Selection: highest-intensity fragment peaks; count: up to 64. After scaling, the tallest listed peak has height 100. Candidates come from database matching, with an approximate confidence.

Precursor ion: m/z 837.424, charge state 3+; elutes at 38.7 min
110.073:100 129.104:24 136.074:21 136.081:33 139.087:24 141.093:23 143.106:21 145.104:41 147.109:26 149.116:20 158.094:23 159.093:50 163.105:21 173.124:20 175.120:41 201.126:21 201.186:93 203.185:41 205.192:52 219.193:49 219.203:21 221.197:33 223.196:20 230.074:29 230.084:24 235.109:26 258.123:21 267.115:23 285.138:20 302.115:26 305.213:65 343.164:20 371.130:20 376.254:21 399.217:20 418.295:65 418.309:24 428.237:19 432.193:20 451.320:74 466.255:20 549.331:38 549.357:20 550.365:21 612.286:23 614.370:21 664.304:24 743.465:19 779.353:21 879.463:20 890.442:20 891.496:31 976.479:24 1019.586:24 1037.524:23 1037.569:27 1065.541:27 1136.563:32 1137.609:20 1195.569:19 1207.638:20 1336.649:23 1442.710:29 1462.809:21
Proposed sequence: [iTRAQ8plex]-IMWDSQAAEHFFEYK[iTRAQ8plex]
P(correct): 0.99
Molecular formula: C103[13C]14H168N26[15N]2O31S
Intensity explained: 29%
Bond coverage: 8 of 14
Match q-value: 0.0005
Measured neutral mass: 2509.250 Da
Residues whose order the peaks leave open: W3-Q6, A8-E9, F11-E13
Fragment ions: {"imm H": 110.07, "imm Y": 136.07, "imm W": 159.09, "intact tag": 305.21, "b1": 418.30, "y1": 451.32, "b2": 549.33, "y2": 614.37, "y5": 1037.57, "b6": 1065.54, "b7": 1136.56, "b9": 1336.65}

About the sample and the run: Sample: Felis catus. For digestion, trypsin was used. Instrument used: TripleTOF 5600.